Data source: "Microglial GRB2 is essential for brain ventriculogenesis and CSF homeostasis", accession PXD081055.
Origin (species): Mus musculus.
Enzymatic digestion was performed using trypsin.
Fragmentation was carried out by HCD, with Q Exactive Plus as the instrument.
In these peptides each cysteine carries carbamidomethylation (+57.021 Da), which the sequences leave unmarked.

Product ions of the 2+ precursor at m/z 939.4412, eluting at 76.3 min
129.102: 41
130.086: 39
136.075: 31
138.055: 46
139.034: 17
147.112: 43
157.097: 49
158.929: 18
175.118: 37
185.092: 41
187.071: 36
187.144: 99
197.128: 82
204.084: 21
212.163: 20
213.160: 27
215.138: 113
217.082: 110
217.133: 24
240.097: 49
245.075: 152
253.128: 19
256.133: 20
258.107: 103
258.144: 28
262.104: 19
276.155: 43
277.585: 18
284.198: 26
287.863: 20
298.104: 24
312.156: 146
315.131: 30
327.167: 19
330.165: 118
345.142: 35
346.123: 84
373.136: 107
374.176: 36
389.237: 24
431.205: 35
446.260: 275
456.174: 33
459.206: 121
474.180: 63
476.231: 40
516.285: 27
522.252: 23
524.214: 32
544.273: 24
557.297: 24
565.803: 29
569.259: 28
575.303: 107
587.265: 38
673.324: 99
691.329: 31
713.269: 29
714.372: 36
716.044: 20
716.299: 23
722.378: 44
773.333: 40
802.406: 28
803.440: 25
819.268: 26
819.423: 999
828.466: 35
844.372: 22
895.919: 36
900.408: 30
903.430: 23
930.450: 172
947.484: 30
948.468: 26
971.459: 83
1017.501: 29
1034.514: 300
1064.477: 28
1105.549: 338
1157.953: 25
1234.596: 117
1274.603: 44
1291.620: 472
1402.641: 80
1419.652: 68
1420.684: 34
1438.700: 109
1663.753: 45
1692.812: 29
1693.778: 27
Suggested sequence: LTDEQGEASQPFEGLEK
ID confidence: confident, 99%
Chemical formula: C80H124N20O32 | Error: -0.6 ppm | Share of listed intensity explained: 73% | Bonds covered: 15 of 16 | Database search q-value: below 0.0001 | Protein match: Autophagy-related protein 2 homolog B (Atg2b, Q80XK6) | Observed mass: 1876.868 Da | Order not fixed by the main ion series: L1-T2
Annotation:
- y1-H2O, 129.102
- y1-NH3, 130.086
- y1, 147.112
- int GE, 187.071
- a2, 187.144
- b2-H2O, 197.128
- b2, 215.138
- int TD, 217.082
- int EQ-H2O, 240.097
- int DE, 245.075
- int EQ, 258.107
- y2-H2O, 258.144
- y2, 276.155
- b3-H2O, 312.156
- int EQG, 315.131
- b3, 330.165
- int GEAS, 345.142
- int TDE, 346.123
- int DEQ, 373.136
- y3, 389.237
- y4, 446.260
- b4, 459.206
- int TDEQ, 474.180
- y10-H2O^2, 544.273
- y5-H2O, 557.297
- b5-H2O, 569.259
- y5, 575.303
- b5, 587.265
- y6, 722.378
- b7, 773.333
- y7-NH3, 802.406
- y7, 819.423
- b8, 844.372
- y8, 947.484
- y9-NH3, 1017.501
- y9, 1034.514
- y10, 1105.549
- y11, 1234.596
- y12-NH3, 1274.603
- y12, 1291.620
- y13-NH3, 1402.641
- y15, 1663.753